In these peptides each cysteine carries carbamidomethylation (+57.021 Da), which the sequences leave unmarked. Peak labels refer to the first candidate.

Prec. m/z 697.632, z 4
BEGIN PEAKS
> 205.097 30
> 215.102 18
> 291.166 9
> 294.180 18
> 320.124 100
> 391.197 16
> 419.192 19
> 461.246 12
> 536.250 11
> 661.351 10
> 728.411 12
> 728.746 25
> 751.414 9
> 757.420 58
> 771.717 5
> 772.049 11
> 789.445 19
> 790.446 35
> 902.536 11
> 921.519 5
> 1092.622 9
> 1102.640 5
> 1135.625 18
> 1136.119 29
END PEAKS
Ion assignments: 291.166 y3 +SGK, 661.351 y6 +QEI, 789.445 y7 +K, 902.536 y8 +I, 1102.640 y10 +SL, 728.411 y20^3+, 1135.625 y21^2+ +S, 757.420 y21^3+, 790.446 y22^3+ +V, 205.097 b2 +GF, 320.124 b3 +D, 419.192 b4 +V, 391.197 a4, 215.102 internal DV, 728.746 y20^3+ 13C, 1136.119 y21^2+ 13C
Rank 1: GFDVVSGGTQNHLFLLSLIKQEISGK [fairly confident]
Formula: C126H203N33O38; Calculated mass: 2786.4967 Da; Intensity explained: 84%; Bonds covered: 10 of 25; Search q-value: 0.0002; Protein: Serine hydroxymethyltransferase 2 (glyA2, Q88Q27); Protein positions: 305-330; Protein's organism: Pseudomonas putida

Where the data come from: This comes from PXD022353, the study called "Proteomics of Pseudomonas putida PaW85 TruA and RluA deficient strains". Origin (species): Pseudomonas putida KT2440. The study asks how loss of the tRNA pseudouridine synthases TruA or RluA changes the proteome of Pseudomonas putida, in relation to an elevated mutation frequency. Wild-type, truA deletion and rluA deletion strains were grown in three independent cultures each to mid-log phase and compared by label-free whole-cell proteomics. Sample details: strain: PaW85 (KT2440 isogenic); material: whole cells; genotype: rluA deletion; medium: M9 glucose + casamino acids; time: mid-log phase. enzyme=trypsin. The mass spectrometer used for acquisition was LTQ Orbitrap XL.